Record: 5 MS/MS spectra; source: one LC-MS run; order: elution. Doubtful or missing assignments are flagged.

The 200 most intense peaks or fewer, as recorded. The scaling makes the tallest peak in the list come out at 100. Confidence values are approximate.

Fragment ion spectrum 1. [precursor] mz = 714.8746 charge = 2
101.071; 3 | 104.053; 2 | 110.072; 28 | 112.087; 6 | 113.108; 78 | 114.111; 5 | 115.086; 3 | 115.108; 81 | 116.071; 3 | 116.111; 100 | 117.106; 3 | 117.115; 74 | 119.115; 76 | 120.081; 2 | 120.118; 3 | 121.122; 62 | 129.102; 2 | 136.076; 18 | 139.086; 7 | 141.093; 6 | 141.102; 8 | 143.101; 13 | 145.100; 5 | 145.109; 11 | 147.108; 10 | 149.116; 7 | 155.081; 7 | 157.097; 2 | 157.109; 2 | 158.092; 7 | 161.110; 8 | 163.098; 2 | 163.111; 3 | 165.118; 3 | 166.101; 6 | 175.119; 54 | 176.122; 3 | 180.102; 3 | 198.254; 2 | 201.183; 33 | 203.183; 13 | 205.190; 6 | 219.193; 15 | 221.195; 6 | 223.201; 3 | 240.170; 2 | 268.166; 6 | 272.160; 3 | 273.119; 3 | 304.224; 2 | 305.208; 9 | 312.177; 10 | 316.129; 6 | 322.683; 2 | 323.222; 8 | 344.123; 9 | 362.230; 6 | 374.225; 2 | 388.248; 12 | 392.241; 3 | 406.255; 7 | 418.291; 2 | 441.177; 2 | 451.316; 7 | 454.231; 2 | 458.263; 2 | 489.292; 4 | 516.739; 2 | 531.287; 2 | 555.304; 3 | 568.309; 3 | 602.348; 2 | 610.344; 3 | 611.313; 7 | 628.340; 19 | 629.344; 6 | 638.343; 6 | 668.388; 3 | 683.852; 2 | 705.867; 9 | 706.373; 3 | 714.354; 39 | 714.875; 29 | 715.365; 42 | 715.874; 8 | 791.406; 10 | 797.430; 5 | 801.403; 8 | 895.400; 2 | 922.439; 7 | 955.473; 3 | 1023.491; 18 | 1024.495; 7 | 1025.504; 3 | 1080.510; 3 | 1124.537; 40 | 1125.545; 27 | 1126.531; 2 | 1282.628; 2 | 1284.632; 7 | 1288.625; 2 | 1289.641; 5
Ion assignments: 104.05 [immonium M], 112.09 [immonium R-NH3], 113.11 [reporter ion], 114.11 [reporter ion], 115.11 [reporter ion], 116.11 [reporter ion], 117.11 [reporter ion], 117.12 [reporter ion], 119.12 [reporter ion], 120.12 [reporter ion], 121.12 [reporter ion], 136.08 [immonium Y], 157.11 [y1-H2O], 158.09 [y1-NH3], 175.12 [y1], 176.12 [y1 M+1], 268.17 [int(PGI)], 273.12 [y2-NH3], 406.26 [b1], 454.23 [int(PGIAD)], 489.29 [b2-H2O], 531.29 [y5], 610.34 [a3], 611.31 [y6-NH3], 628.34 [y6], 629.34 [y6 M+1], 638.34 [b3], 705.87 [precursor-H2O++], 706.37 [precursor-H2O++ M+1], 714.88 [precursor++], 791.41 [y7], 801.40 [b4], 922.44 [y8], 955.47 [b6], 1023.49 [y9], 1024.50 [y9 M+1], 1025.50 [y9 M+2]
Candidate peptides:
1. [iTRAQ8plex]-TTMYPGIADR [99%]
Chemical formula: C55[13C]7H101N16[15N]O19S; Calculated monoisotopic mass: 1427.7386 Da; Backbone bonds with an ion: 7 of 9; Precursor neutral mass: 1427.735 Da

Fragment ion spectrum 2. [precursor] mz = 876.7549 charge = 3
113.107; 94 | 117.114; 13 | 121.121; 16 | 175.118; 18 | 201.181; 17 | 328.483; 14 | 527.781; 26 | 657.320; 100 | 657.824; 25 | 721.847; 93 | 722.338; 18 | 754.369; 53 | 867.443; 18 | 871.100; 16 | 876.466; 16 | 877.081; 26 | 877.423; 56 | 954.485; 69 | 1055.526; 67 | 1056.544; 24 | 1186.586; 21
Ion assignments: 113.11 [reporter ion], 117.11 [reporter ion], 121.12 [reporter ion], 175.12 [y1], 527.78 [b6++], 657.32 [b9++], 657.82 [b9++ M+1], 721.85 [b10++], 754.37 [y6], 867.44 [y7], 954.49 [y8], 1055.53 [y9], 1186.59 [y10]
Candidate peptides:
1. [iTRAQ8plex]-RYQSSQSGDEMTSLTEYVSR [90%]
Chemical formula: C102[13C]7H174N31[15N]O41S; Calculated monoisotopic mass: 2627.2440 Da; Backbone bonds with an ion: 8 of 19; Protein match: Heat shock protein 90 (HSP90, D9J043); Taxon: Ctenopharyngodon idella; Precursor neutral mass: 2627.243 Da

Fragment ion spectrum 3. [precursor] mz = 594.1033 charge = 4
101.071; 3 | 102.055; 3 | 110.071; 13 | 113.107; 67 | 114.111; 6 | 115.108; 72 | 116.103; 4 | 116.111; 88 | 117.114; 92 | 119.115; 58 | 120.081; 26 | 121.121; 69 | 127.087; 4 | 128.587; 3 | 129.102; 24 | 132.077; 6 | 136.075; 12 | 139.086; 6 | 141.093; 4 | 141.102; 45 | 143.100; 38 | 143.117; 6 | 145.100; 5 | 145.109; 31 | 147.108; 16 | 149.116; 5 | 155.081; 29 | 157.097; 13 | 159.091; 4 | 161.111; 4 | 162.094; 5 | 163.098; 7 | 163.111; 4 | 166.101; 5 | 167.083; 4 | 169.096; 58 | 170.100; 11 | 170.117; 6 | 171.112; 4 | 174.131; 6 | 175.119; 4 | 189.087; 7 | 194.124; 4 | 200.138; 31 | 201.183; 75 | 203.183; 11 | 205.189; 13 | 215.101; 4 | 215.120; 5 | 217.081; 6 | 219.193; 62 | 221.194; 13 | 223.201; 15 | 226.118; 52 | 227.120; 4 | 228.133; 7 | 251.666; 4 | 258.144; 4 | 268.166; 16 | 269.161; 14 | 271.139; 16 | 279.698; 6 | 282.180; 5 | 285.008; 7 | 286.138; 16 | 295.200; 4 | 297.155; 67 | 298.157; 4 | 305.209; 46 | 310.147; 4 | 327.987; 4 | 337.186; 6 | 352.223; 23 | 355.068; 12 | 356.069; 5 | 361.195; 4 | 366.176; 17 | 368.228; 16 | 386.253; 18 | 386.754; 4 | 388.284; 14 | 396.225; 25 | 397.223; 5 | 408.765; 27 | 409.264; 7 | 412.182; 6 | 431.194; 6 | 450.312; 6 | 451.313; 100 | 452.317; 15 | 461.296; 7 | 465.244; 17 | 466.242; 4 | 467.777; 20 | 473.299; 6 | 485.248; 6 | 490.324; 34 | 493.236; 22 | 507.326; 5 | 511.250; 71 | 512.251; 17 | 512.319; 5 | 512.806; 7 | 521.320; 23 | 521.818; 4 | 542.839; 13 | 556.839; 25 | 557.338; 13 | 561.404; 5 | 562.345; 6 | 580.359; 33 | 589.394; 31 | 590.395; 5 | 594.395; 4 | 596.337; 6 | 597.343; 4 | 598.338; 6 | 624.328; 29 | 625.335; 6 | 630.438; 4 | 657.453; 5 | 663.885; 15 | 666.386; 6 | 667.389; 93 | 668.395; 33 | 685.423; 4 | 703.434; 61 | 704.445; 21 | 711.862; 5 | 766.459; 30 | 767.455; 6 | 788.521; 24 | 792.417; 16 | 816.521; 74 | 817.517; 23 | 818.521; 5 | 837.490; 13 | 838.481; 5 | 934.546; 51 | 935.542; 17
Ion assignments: 102.06 [immonium E], 113.11 [reporter ion], 114.11 [reporter ion], 115.11 [reporter ion], 116.10 [reporter ion], 116.11 [reporter ion], 117.11 [reporter ion], 119.12 [reporter ion], 121.12 [reporter ion], 226.12 [int(PGA)], 227.12 [int(PGA) M+1], 258.14 [int(AVS)], 268.17 [int(LPG)], 271.14 [int(GVN)], 282.18 [int(LPA)], 286.14 [int(AVD)], 295.20 [b3++], 297.16 [int(PGAA)], 298.16 [int(PGAA) M+1], 305.21 [whole tag], 352.22 [b4++], 396.23 [int(PGAAV)], 408.77 [b5++], 409.26 [b5++ M+1], 451.31 [y1], 452.32 [y1 M+1], 467.78 [y6++], 473.30 [b2-NH3], 490.32 [b2], 511.25 [int(PGAAVD)], 512.25 [int(PGAAVD) M+1], 512.32 [b8-H2O++], 512.81 [b8-NH3++], 521.32 [b8++], 521.82 [b8++ M+1], 556.84 [b9++], 557.34 [b9++ M+1], 561.40 [a3], 562.35 [y2-H2O], 580.36 [y2], 589.39 [b3], 590.40 [b3 M+1], 663.89 [b11++], 667.39 [y3], 668.40 [y3 M+1], 685.42 [b4-H2O], 703.43 [b4], 766.46 [y4], 788.52 [a5], 816.52 [b5], 817.52 [b5 M+1], 818.52 [b5 M+2], 837.49 [y5], 934.55 [y6], 935.54 [y6 M+1]
Candidate peptides:
1. K[iTRAQ8plex]GVNLPGAAVDLPAVSEK[iTRAQ8plex] [80%]
2. [iTRAQ8plex]-KGVNLPGAAVDLPAVSEK[iTRAQ8plex] [15%]
The fragments leave the site open.
Protein match: Pyruvate kinase (PK-like, A0A126FC30); Taxon: Ctenopharyngodon idella; Precursor neutral mass: 2372.384 Da

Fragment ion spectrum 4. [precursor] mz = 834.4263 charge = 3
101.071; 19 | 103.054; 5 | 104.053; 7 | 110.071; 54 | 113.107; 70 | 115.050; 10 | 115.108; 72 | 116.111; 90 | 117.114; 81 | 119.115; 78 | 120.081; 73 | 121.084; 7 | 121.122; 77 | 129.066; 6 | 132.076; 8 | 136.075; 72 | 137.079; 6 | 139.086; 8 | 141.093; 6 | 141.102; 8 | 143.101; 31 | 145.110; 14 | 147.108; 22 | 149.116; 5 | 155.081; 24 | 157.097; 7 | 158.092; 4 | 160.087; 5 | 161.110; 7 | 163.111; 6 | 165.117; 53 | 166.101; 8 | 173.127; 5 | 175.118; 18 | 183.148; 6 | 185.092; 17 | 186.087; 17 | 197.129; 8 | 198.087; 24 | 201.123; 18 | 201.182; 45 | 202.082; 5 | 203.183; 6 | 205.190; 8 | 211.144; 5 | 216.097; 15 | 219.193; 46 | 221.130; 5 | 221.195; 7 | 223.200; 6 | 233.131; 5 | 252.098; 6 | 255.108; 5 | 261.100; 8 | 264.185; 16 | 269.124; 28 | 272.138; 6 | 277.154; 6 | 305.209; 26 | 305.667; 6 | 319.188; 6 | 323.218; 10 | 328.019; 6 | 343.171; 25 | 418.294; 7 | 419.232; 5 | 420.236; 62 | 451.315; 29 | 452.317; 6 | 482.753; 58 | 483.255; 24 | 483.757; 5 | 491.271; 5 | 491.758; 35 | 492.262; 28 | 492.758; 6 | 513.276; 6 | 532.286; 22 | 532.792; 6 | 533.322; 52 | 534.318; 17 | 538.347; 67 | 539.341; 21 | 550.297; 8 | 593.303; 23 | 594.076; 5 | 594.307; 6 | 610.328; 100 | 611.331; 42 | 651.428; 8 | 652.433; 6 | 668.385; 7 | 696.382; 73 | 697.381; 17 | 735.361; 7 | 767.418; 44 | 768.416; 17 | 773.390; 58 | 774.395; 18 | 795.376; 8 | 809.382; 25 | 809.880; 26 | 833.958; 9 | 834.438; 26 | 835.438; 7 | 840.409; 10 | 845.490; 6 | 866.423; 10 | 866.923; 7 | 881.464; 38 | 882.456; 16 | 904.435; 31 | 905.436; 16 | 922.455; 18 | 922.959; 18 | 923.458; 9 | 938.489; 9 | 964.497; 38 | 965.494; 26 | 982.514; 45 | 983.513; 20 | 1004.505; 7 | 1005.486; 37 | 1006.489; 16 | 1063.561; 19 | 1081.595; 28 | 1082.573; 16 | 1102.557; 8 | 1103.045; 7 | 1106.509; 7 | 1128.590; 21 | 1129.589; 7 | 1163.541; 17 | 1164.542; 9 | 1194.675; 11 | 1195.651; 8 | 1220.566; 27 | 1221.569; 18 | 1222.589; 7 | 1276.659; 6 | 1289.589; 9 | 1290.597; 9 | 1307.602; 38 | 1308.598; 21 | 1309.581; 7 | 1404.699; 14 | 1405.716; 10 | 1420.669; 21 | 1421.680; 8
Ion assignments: 104.05 [immonium M], 113.11 [reporter ion], 115.05 [int(GG)], 115.11 [reporter ion], 116.11 [reporter ion], 117.11 [reporter ion], 119.12 [reporter ion], 121.12 [reporter ion], 136.08 [immonium Y], 137.08 [immonium Y M+1], 155.08 [int(PG)], 158.09 [y1-NH3], 173.13 [int(TV-CO)], 175.12 [y1], 186.09 [int(AN)], 198.09 [int(NT-H2O)], 201.12 [int(TV)], 202.08 [int(SGG)], 216.10 [int(NT)], 255.11 [y2-NH3], 272.14 [y2], 277.15 [int(LY)], 305.21 [whole tag], 305.67 [y6++], 343.17 [y3], 420.24 [b1], 513.28 [y5], 533.32 [b2], 593.30 [y6-NH3], 594.31 [y6-NH3 M+1], 610.33 [y6], 611.33 [y6 M+1], 668.39 [a3], 696.38 [b3], 697.38 [b3 M+1], 767.42 [b4], 768.42 [b4 M+1], 773.39 [y7], 774.40 [y7 M+1], 881.46 [b5], 904.44 [y8], 905.44 [y8 M+1], 964.50 [b6-H2O], 965.49 [b6-H2O M+1], 982.51 [b6], 983.51 [b6 M+1], 1005.49 [y9], 1006.49 [y9 M+1], 1063.56 [b7-H2O], 1081.60 [b7], 1106.51 [y10], 1163.54 [y11], 1164.54 [y11 M+1], 1194.68 [b8], 1220.57 [y12], 1221.57 [y12 M+1], 1289.59 [y13-H2O], 1290.60 [y13-NH3], 1307.60 [y13], 1308.60 [y13 M+1], 1420.67 [y14], 1421.68 [y14 M+1]
Candidate peptides:
1. [iTRAQ8plex]-DLYANTVLSGGTTMYPGIAD[Dehydrated]R [90%]
Chemical formula: C103[13C]7H173N28[15N]O35S; Calculated monoisotopic mass: 2500.2575 Da; Backbone bonds with an ion: 19 of 20; Precursor neutral mass: 2500.257 Da

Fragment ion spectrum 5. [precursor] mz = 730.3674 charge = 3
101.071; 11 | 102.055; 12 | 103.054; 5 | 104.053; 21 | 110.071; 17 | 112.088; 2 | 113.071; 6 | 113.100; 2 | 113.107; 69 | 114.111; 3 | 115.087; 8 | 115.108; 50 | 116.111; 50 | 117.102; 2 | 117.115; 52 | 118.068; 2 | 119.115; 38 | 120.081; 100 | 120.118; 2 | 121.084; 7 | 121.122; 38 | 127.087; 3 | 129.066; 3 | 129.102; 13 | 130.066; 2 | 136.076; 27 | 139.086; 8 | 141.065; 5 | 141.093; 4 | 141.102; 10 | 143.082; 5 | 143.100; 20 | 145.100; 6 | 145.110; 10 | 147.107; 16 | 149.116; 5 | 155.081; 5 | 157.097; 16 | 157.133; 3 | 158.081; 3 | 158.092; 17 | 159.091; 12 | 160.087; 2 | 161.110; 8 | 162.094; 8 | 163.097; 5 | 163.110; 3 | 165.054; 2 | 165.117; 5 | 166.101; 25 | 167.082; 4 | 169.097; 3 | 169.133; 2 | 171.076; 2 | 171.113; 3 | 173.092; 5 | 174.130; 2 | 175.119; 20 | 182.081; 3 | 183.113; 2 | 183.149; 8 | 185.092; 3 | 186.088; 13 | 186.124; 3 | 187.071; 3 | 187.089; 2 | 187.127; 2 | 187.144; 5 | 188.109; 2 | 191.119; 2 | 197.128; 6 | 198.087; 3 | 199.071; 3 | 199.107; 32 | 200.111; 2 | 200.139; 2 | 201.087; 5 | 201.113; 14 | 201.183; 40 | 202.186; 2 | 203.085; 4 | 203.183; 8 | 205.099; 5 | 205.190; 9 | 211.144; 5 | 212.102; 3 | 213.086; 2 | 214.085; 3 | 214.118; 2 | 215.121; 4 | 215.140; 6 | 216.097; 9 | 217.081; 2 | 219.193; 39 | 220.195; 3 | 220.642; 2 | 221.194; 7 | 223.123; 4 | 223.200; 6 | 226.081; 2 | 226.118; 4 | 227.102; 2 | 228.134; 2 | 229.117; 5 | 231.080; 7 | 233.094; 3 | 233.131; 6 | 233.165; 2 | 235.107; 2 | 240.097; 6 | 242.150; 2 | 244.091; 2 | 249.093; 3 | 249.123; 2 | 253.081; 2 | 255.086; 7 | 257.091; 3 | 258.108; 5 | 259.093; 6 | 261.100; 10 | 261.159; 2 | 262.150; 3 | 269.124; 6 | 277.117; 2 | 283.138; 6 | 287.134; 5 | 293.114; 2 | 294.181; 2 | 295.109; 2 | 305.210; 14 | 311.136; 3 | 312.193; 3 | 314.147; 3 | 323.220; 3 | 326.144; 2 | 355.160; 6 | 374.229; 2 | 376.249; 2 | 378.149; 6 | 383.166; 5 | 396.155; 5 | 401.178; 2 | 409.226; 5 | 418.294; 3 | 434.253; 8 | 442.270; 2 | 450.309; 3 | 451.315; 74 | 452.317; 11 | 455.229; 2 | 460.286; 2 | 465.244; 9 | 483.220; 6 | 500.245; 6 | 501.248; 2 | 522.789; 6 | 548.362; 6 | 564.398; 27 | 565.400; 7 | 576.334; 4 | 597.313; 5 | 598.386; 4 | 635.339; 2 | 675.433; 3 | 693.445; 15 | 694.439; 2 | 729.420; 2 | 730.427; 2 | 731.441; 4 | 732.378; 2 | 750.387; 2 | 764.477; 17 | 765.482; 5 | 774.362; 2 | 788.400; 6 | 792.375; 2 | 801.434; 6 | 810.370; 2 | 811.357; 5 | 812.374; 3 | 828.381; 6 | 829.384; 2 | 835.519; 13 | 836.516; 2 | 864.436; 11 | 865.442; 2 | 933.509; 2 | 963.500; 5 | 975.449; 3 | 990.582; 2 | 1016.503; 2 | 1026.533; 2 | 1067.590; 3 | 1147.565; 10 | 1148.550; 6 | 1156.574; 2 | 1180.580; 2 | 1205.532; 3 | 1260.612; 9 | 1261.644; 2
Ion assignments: 101.07 [immonium Q], 102.06 [immonium E], 104.05 [immonium M], 113.11 [reporter ion], 114.11 [reporter ion], 115.11 [reporter ion], 116.11 [reporter ion], 117.10 [reporter ion], 117.12 [reporter ion], 119.12 [reporter ion], 120.12 [reporter ion], 121.12 [reporter ion], 158.09 [a2], 186.09 [b2], 187.09 [b2 M+1], 269.12 [b3-H2O], 287.13 [b3], 305.21 [whole tag], 374.23 [y4-NH3++], 378.15 [int(FM[Oxidation]T-H2O)], 383.17 [b4-H2O], 396.16 [int(FM[Oxidation]T)], 401.18 [b4], 451.32 [y1], 452.32 [y1 M+1], 483.22 [b5-NH3], 500.25 [b5], 501.25 [b5 M+1], 564.40 [y2], 565.40 [y2 M+1], 675.43 [y3-H2O], 693.45 [y3], 764.48 [y4], 765.48 [y4 M+1], 810.37 [b8-H2O], 811.36 [b8-NH3], 828.38 [b8], 829.38 [b8 M+1], 835.52 [y5], 836.52 [y5 M+1], 975.45 [b9], 1067.59 [y7], 1205.53 [b11-H2O]
Candidate peptides:
1. NATNVEQAFM[Oxidation]TMAAEIK[iTRAQ8plex] [60%]
2. NATNVEQAFMTM[Oxidation]AAEIK[iTRAQ8plex] [40%]
The fragments leave the site open.
Protein match: Ras-related protein Rab-1A (A0A411F0Q3); Taxon: Ctenopharyngodon idella; Precursor neutral mass: 2188.080 Da

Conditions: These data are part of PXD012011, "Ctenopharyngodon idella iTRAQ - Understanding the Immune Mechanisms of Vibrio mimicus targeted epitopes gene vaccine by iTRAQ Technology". The sample originates from Ctenopharyngodon idella. Protease used: trypsin. Tandem mass spectra were obtained on Q Exactive.